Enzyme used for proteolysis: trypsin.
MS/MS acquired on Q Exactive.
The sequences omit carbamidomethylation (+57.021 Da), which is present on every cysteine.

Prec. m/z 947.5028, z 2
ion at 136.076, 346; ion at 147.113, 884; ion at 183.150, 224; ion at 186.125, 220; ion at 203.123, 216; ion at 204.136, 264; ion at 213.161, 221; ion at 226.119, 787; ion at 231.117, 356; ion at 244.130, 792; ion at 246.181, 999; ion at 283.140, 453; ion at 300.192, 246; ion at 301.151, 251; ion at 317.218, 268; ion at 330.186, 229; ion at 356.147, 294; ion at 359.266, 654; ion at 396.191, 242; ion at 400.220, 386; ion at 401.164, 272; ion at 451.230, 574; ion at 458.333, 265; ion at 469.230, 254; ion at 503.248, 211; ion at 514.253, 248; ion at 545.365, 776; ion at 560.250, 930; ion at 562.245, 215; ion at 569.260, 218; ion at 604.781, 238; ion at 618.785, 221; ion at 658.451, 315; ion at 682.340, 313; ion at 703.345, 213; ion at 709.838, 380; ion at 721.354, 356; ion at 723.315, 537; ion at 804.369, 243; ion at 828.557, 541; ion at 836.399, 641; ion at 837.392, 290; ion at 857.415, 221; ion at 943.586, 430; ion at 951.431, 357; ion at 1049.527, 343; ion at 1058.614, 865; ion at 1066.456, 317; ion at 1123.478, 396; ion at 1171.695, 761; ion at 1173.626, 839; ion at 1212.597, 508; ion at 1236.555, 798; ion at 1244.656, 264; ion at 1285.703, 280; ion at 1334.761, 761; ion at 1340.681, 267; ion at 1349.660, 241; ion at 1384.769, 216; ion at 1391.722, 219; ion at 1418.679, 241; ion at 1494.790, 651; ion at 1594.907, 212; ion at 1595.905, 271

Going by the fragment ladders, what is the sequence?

The precursor sits at m/z 947.5028 with charge 2+, so the neutral mass is 1892.991 Da.

In the y series, reading runs from the C-terminus and begins at water plus a proton (19.018):
y1 147.113: +128.095 = K
y2 246.181: +99.068 = V
y3 359.266: +113.085 = L/I
y4 458.333: +99.067 = V
y5 545.365: +87.032 = S
y6 658.451: +113.086 = L/I
y8 828.557: +170.106 = maybe A + V, or G + L/I; order not shown
y9 943.586: +115.029 = D
y10 1058.614: +115.028 = D
y11 1171.695: +113.081 = L/I
y12 1334.761: +163.066 = Y
y13 1494.790: +160.029 = C(+57.02)
Interval from the last y ion to the full peptide (MH+): 399.21 = an unassigned stretch

Here is the b series, read from the N-terminus and starting from a proton (1.007):
b(n) 400.220: +399.213 = an unassigned stretch
b(n) 560.250: +160.030 = C(+57.02)
b(n) 723.315: +163.065 = Y
b(n) 836.399: +113.084 = L/I
b(n) 951.431: +115.032 = D
b(n) 1066.456: +115.025 = D
b(n) 1123.478: +57.022 = G
b(n) 1236.555: +113.077 = L/I

Combined: <399.213>CYLDDGLLSVLVK. These steps give only the mass of each gap. L = Leu or Ile.

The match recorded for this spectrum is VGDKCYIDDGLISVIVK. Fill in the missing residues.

399.213 Da is VGDK, whose residues add up to 399.212.
Whole peptide: calculated 1892.992 Da, measured 1892.991.

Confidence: 0.99
Marked peaks: 147.113 y1+, 246.181 y2+, 359.266 y3+, 458.333 y4+, 545.365 y5+, 658.451 y6+, 828.557 y8+, 943.586 y9+, 1058.614 y10+, 1171.695 y11+, 1334.761 y12+, 1494.790 y13+, 400.220 b4+, 560.250 b5+, 723.315 b6+, 836.399 b7+, 951.431 b8+, 1066.456 b9+, 1123.478 b10+, 562.245 b10++, 1236.555 b11+, 618.785 b11++, 1418.679 b13-H2O+, 709.838 b13-H2O++, 244.130 a3+, 213.161 int VI, 300.192 int ISV, 301.151 int GDK, 401.164 int IDDG, 136.076 immonium Y
Likely also present: GTDKTFAPEEISAMVLGK (2+, m/z 947.49): 204.136 y2+, 317.218 y3+, 503.248 b5+, 721.354 b7+, 1173.626 y11+, 1244.656 y12+, 1391.722 y13+